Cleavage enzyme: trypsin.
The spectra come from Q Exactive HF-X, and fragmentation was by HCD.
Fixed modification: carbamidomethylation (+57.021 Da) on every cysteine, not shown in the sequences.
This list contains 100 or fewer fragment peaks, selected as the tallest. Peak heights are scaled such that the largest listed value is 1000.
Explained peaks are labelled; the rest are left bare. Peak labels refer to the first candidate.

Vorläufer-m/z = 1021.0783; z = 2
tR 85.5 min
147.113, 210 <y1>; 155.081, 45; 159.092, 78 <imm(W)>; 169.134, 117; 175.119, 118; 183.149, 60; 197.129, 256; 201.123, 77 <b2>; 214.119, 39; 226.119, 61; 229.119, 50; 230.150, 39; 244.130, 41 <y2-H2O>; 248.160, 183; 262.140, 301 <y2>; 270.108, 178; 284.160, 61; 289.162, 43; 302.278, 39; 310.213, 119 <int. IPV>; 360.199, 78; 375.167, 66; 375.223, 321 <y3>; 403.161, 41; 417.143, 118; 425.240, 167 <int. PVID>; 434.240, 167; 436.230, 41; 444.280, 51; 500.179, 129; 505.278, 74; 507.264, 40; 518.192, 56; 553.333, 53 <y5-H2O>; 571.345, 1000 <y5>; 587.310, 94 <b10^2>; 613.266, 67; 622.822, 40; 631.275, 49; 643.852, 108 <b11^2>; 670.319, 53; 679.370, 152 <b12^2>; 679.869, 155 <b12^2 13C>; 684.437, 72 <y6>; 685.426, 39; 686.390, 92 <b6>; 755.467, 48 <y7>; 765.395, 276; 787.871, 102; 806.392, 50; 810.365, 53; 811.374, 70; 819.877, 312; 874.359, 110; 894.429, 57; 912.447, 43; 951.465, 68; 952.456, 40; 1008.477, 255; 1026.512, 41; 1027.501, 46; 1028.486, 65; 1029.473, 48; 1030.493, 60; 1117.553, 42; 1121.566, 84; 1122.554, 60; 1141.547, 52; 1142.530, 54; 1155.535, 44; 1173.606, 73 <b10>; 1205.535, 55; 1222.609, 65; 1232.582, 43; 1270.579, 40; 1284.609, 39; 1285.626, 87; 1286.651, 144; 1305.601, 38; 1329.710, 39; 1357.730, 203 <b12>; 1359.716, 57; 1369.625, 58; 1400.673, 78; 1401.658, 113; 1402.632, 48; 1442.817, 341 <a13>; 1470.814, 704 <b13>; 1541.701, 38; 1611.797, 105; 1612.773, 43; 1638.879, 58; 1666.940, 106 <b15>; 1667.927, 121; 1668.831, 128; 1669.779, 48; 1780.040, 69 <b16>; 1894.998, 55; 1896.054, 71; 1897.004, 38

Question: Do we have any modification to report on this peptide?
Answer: None to report.

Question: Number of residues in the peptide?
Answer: Residue count: 18.

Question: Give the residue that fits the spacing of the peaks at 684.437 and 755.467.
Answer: Delta = 71.030; match: alanine (A) (residue mass 71.037).

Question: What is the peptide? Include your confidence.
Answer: LSSIERPGWFIAIPVIDK
Confidence: very strong, 99%

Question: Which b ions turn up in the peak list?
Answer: b2, b6, b10, b11, b12, b13, b15 and b16.

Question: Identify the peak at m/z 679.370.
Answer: The ion observed at m/z 679.370 is b12^2. It represents the first 12 residues (LSSIERPGWFIA), charge 2+.